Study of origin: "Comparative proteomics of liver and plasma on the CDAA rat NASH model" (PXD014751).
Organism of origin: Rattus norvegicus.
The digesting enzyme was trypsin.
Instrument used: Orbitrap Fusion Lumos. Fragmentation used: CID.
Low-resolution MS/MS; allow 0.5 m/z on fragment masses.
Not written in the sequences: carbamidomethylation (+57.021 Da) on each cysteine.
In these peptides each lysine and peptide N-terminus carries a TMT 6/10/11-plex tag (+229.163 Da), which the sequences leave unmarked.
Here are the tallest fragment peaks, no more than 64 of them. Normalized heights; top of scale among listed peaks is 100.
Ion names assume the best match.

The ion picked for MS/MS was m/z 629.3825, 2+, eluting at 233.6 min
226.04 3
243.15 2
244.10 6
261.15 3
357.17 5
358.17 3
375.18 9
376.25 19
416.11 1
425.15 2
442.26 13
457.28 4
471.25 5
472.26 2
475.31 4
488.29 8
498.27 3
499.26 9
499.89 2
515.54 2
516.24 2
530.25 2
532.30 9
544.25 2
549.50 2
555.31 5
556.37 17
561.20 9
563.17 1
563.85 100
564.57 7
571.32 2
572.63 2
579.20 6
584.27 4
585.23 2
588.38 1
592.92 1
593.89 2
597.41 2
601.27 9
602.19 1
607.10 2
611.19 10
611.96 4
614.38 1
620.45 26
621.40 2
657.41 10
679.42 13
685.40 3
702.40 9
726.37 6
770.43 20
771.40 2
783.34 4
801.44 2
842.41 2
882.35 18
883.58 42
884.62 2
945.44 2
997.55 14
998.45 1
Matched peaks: 261.15: y(2) +EL, 375.18: y(3) +N, 488.29: y(4) +L, 601.27: y(5) +L, 702.40: y(6) +T, 801.44: y(7) +V, 457.28: b(2) +QV, 556.37: b(3) +V, 657.41: b(4) +T, 770.43: b(5) +L, 883.58: b(6) +L, 997.55: b(7) +N, 243.15: y(2)-H2O, 244.10: y(2)-NH3, 357.17: y(3)-H2O, 471.25: y(4)-NH3, 584.27: y(5)-NH3, 685.40: y(6)-NH3, 620.45: p-H2O 2+, 472.26: y(4)-NH3 isotope, 602.19: y(5) isotope, 771.40: b(5) isotope, 884.62: b(6) isotope, 998.45: b(7) isotope
Proposed sequence: QVVTLLNEL
Estimated probability: 99%
Modified residues: only the fixed ones
Calculated mass: 1256.7543 Da
Explained intensity: 42%
Backbone bonds with an ion: 6 of 8
Peptide ends: one end was not made by the enzyme
Order taken from the database: Q1-V2, E8-L9